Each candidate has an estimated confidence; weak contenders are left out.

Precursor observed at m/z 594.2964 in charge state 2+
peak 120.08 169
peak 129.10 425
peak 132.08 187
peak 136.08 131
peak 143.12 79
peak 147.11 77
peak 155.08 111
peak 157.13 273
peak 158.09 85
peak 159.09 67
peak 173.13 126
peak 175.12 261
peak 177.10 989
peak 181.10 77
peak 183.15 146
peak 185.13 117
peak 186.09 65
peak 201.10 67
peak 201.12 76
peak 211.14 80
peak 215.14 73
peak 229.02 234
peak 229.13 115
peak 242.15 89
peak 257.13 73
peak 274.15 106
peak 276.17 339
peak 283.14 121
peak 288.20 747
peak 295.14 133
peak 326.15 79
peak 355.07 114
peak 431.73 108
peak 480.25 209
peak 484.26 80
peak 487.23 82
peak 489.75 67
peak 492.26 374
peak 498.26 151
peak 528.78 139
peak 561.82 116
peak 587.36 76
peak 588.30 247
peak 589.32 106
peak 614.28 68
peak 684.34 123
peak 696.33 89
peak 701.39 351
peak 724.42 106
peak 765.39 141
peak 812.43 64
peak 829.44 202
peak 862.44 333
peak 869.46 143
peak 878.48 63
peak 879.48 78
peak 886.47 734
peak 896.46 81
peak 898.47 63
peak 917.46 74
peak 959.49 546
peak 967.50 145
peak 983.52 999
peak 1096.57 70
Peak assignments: y_1 +R = 175.12, y_2 +T = 276.17, y_7 = 765.39, y_8 +P = 862.44, y_8++ = 431.73, y_9 +P = 959.49, y_9++ = 480.25, y_10++ +P = 528.78, b_3 +MPP = 326.15, y_1-NH3 = 158.09, a_2 = 201.10, immonium F = 120.08
Putative peptide: MPPPGGFLDTR [0.99]
Mass error: -1.9 ppm
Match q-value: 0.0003
Protein: SHC-transforming protein 3 (SHC3, Q92529)
Position in protein: 349-359

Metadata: The sample derives from Homo sapiens. The sample: material: frontal cortex; clinical group: Alzheimer's disease. The enzyme used for digestion was trypsin. Measured on Orbitrap Eclipse (HCD).